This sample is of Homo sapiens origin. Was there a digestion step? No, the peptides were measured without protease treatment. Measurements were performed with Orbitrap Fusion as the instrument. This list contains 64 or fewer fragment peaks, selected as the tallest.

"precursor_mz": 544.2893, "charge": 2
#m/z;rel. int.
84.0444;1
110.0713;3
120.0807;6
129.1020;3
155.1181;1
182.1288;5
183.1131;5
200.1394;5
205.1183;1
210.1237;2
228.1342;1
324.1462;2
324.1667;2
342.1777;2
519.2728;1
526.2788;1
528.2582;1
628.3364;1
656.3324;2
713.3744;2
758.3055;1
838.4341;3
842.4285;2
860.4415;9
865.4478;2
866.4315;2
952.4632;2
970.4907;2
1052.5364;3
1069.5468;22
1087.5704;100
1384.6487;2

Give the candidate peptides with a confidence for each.
  QVFGKWHSV (confidence 0.99)

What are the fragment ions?
m/z 84.0444: immonium Q-NH3
m/z 110.0713: immonium H
m/z 120.0807: immonium F
m/z 200.1394: a2
m/z 205.1183: y2
m/z 210.1237: b2-H2O
m/z 228.1342: b2
m/z 324.1667: y3-H2O
m/z 342.1777: y3
m/z 519.2728: FGKW internal
m/z 528.2582: y4
m/z 713.3744: y6
m/z 842.4285: y7-H2O
m/z 860.4415: y7
m/z 865.4478: b7-H2O
m/z 866.4315: b7-NH3
m/z 970.4907: b8
m/z 1087.5704: precursor